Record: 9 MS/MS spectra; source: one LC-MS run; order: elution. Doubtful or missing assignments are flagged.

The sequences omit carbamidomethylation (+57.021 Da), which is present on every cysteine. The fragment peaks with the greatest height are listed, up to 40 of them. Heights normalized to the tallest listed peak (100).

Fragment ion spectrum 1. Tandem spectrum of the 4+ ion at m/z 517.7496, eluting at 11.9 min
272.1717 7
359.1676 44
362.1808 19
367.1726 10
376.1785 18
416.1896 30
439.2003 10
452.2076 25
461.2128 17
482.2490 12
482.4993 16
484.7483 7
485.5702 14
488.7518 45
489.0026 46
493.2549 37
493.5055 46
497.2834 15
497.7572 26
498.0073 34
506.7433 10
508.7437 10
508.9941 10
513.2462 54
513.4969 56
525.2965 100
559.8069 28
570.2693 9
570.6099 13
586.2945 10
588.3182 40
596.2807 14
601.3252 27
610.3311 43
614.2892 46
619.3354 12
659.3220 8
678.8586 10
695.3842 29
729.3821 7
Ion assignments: 272.17 [y2], 497.28 [y4], 695.38 [y6], 525.30 [y9++], 619.34 [y11++], 559.81 [y10-H2O++], 610.33 [y11-H2O++], 678.86 [y12-H2O++], 729.38 [y13-H2O++], 596.28 [b6-H3PO4], 367.17 [b7-H3PO4++], 461.21 [b9-H3PO4++], 493.25 [p-H3PO4++++], 513.25 [p-H2O++++], 513.50 [p-NH3++++], 493.51 [p-H3PO4++++ 13C]
Peptide call: RS[+79.9663]N[+0.9840]GPTHTSPTRPTPQPR
Chance of being right: 0.35
Other candidates: RSNGPTHTS[+79.9663]PTRPTPQPR at M+1 (0.10)

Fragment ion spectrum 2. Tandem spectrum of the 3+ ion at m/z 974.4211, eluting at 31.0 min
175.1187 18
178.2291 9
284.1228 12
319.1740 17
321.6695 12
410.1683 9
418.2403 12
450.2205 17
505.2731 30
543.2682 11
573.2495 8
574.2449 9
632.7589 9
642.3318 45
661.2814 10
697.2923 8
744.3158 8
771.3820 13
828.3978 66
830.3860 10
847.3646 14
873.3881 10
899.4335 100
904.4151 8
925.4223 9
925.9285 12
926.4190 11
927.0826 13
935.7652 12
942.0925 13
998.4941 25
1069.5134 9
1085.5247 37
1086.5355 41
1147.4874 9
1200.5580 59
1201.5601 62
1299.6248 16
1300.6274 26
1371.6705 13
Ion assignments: 175.12 [y1], 319.17 [y3], 418.24 [y4], 505.27 [y5], 642.33 [y6], 321.67 [y6++], 771.38 [y7], 828.40 [y8], 899.43 [y9], 450.22 [y9++], 998.49 [y10], 1085.52 [y11], 543.27 [y11++], 1200.56 [y12], 1299.62 [y13], 284.12 [internal PAD], 1086.54 [y11 13C], 1201.56 [y12 13C], 1300.63 [y13 13C]
Peptide call: TS[+79.9663]PADHGGSVGSESGGSAVDSVAGEHSVSGR at M+1
Chance of being right: 0.45
Other candidates: TSPADHGGS[+79.9663]VGSESGGSAVDSVAGEHSVSGR at M+1 (0.10); TSPADHGGSVGS[+79.9663]ESGGSAVDSVAGEHSVSGR at M+1 (0.10); TSPADHGGSVGSES[+79.9663]GGSAVDSVAGEHSVSGR at M+1 (0.10)
Too few site-determining ions to place the modification firmly.

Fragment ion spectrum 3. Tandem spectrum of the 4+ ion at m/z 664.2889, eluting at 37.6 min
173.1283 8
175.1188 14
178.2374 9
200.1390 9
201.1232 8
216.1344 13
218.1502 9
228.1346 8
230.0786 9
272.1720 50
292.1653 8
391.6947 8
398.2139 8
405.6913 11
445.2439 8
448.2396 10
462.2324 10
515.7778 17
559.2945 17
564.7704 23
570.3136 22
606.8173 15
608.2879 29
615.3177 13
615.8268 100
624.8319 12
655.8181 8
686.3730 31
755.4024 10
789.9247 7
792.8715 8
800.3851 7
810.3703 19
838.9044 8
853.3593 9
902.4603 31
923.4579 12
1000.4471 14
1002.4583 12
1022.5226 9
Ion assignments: 175.12 [y1], 272.17 [y2], 200.14 [b2], 810.37 [b8], 405.69 [b8++], 923.46 [b9], 462.23 [b9++], 1022.52 [b10], 838.90 [b15++], 1000.45 [b18++]
Peptide call: AKTDHGAEIVYKS[+79.9663]PVVS[+79.9663]GDTS[+79.9663]PR
Chance of being right: 0.40
Other candidates: AKTDHGAEIVYKS[+79.9663]PVVSGDT[+79.9663]S[+79.9663]PR (0.20); AKTDHGAEIVY[+79.9663]KS[+79.9663]PVVSGDTS[+79.9663]PR (0.10); AKTDHGAEIVY[+79.9663]KSPVVS[+79.9663]GDTS[+79.9663]PR (0.05)
Too few site-determining ions to place the modification firmly.

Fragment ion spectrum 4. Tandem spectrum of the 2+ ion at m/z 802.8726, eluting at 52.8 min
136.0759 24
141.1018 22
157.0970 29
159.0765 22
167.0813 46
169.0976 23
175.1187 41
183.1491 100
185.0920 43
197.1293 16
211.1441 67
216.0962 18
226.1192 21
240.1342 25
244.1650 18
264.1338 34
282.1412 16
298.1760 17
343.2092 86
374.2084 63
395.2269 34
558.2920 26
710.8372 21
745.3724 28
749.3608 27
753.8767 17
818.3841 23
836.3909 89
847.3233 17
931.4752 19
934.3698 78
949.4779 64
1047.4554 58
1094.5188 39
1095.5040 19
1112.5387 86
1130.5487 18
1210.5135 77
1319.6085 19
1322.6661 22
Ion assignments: 175.12 [y1], 343.21 [y3], 847.32 [y7], 934.37 [y8], 1047.46 [y9], 1210.51 [y10], 710.84 [y12++], 185.09 [b2], 282.14 [b3], 395.23 [b4], 558.29 [b5], 749.36 [y7-H3PO4], 836.39 [y8-H3PO4], 949.48 [y9-H3PO4], 1112.54 [y10-H3PO4], 1322.67 [y12-H3PO4], 167.08 [b2-H2O], 264.13 [b3-H2O], 157.10 [a2], 753.88 [p-H3PO4++], 141.10 [internal PA-CO], 169.10 [internal PA], 183.15 [internal PI-CO], 211.14 [internal PI], 298.18 [internal SPI], 374.21 [internal PIY], 136.08 [imm. Y]
Peptide call: PSPIYISSYSS[+79.9663]PAR
Chance of being right: 0.80
Other candidates: PSPIYISSYS[+79.9663]SPAR (0.15)
Too few site-determining ions to place the modification firmly.

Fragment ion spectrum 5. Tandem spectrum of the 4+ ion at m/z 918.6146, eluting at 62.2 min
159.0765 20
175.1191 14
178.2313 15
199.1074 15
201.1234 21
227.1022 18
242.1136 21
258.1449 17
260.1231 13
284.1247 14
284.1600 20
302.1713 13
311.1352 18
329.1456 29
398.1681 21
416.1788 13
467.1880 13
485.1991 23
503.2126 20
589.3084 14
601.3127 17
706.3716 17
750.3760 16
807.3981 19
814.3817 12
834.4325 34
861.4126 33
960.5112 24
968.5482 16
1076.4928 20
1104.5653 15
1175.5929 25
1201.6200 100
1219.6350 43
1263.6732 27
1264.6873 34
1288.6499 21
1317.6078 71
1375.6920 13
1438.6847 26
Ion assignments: none made
Peptide call: no reliable match

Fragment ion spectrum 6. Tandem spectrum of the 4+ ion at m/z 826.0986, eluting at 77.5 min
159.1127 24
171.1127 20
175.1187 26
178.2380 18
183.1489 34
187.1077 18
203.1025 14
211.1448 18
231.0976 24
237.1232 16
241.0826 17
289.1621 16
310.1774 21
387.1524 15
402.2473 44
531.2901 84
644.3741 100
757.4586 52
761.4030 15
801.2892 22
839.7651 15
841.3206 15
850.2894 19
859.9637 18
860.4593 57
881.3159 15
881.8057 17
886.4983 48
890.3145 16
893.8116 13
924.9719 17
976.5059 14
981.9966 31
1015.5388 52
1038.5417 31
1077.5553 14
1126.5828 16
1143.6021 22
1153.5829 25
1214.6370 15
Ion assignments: 175.12 [y1], 289.16 [y2], 402.25 [y3], 531.29 [y4], 644.37 [y5], 757.46 [y6], 886.50 [y7], 1015.54 [y8], 1143.60 [y9], 1214.64 [y10], 187.11 [b2], 1126.58 [y9-NH3], 850.29 [b14-H2O++], 890.31 [b15-H3PO4++], 159.11 [a2], 183.15 [internal PL-CO], 211.14 [internal PL], 387.15 [internal QEE]
Peptide call: SVVNS[+79.9663]PHHS[+79.9663]TQS[+79.9663]DTCPLAQEEILEINR
Chance of being right: 0.20
Other candidates: SVVNS[+79.9663]PHHST[+79.9663]QS[+79.9663]DTCPLAQEEILEINR (0.10); SVVNS[+79.9663]PHHS[+79.9663]T[+79.9663]QSDTCPLAQEEILEINR (0.10); SVVNS[+79.9663]PHHSTQS[+79.9663]DT[+79.9663]CPLAQEEILEINR (0.10)
Too few site-determining ions to place the modification firmly.

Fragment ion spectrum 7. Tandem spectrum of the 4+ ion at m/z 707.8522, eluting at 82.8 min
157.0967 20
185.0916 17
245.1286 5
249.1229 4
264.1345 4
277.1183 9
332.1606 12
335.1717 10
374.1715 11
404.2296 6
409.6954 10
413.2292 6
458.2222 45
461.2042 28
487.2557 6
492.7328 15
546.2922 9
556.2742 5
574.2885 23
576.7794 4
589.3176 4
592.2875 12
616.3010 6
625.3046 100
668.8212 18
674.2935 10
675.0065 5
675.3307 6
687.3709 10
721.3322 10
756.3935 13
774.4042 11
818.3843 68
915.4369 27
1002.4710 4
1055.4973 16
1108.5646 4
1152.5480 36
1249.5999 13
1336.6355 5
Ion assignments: none made
Peptide call: unknown

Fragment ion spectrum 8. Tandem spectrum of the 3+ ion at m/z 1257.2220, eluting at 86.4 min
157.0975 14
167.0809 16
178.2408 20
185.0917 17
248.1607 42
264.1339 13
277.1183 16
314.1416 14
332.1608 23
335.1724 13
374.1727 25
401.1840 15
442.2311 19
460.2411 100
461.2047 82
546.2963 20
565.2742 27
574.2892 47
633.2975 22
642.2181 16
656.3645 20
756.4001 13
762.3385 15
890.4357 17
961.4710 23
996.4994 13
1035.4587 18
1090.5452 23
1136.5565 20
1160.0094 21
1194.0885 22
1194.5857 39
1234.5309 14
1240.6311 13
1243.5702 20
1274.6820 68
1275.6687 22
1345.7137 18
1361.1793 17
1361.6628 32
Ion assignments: none made
Peptide call: no peptide assigned

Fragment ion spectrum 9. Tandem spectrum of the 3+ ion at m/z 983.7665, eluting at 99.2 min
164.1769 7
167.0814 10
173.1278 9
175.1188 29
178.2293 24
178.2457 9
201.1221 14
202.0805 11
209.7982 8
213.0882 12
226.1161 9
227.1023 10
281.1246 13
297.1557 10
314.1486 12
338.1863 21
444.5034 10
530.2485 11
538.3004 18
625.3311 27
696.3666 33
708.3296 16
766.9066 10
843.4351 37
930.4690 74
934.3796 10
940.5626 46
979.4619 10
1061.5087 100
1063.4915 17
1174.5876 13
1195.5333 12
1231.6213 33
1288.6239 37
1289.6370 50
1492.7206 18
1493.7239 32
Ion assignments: 175.12 [y1], 338.19 [y2], 538.30 [y4], 625.33 [y5], 696.37 [y6], 843.44 [y7], 930.47 [y8], 1061.51 [y9], 1174.59 [y10], 1231.62 [y11], 1288.62 [y12], 1492.72 [y14], 173.13 [internal TV-CO], 201.12 [internal TV], 202.08 [internal NS], 1289.64 [y12 13C], 1493.72 [y14 13C]
Peptide call: ASS[+79.9663]PNSTVSNNSTEGFGGIMSFASSLYR at M+1
Chance of being right: 0.45
Other candidates: AS[+79.9663]SPNSTVSNNSTEGFGGIMSFASSLYR at M+1 (0.10); ASSPNS[+79.9663]TVSNNSTEGFGGIMSFASSLYR at M+1 (0.10); ASSPNSTVS[+79.9663]NNSTEGFGGIMSFASSLYR at M+1 (0.10)
Too few site-determining ions to place the modification firmly.

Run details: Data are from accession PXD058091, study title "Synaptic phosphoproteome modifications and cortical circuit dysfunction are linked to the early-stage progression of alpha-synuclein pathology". The biological source of the sample is Mus musculus. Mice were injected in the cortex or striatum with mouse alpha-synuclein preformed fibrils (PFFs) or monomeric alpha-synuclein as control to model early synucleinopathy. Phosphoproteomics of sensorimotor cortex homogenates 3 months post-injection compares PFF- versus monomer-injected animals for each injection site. Recorded for this sample: strain: C57; material: sensorimotor cortex homogenate; treatment: monomeric alpha-synuclein (control); time: 3 months post-injection; extract: phosphopeptide enrichment (PolyMAC). Protease for the digest: trypsin. Which instrument and fragmentation? Orbitrap Fusion Lumos and HCD.